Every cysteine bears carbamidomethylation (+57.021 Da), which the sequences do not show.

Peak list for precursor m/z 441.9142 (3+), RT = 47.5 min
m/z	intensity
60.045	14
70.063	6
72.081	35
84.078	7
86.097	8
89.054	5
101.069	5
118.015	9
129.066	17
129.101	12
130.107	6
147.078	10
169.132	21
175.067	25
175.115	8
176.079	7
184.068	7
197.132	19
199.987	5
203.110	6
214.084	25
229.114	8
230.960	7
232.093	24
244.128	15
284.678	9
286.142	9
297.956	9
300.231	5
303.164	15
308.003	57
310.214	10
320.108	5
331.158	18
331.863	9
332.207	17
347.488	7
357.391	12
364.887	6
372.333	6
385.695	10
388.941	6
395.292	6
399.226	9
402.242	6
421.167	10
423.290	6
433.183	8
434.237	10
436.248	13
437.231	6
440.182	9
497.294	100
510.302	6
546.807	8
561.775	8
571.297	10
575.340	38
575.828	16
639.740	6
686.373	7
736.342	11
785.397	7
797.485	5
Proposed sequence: SSGVPVLIHASTR
Estimated confidence: highly likely
Modifications: none; Chemical formula: C57H98N18O18; Error: -7.5 ppm; Share of listed intensity explained: 43%; Bonds covered: 5 of 12; Protein: Amino acid permease (cat2, I3R9Y6); Residues: 731-743; Observed mass: 1322.721 Da
Fragment annotation: y9++ = 497.294 | y11++ = 575.340 | imm. V = 72.081 | b3-H2O = 214.084 | b3 = 232.093 | b4 = 331.158 | int(SGV) = 244.128 | a4 = 303.164 | a1 = 60.045 | precursor-NH3+++ = 436.248 | y4 = 434.237 | y5 = 571.297 | int(PVL) = 310.214 | a2 = 147.078 | imm. L/I = 86.097 | imm. P = 70.063 | y10+++ = 364.887

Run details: Taxon: Haloferax mediterranei ATCC 33500. The sample: strain: R-4 (ATCC 33500); material: membrane fraction (detergent micelles); genotype: wild type; treatment: anaerobic with 50 mM nitrate (denitrifying); time: 6 days anaerobic incubation; medium: 20% salt water with 0.5% yeast extract; extract: Triton X-100 solubilised membrane proteins; method: reversed-phase peptide LC, positive ESI QTOF, Auto MS/MS. Digested with trypsin. Fragmented using CID.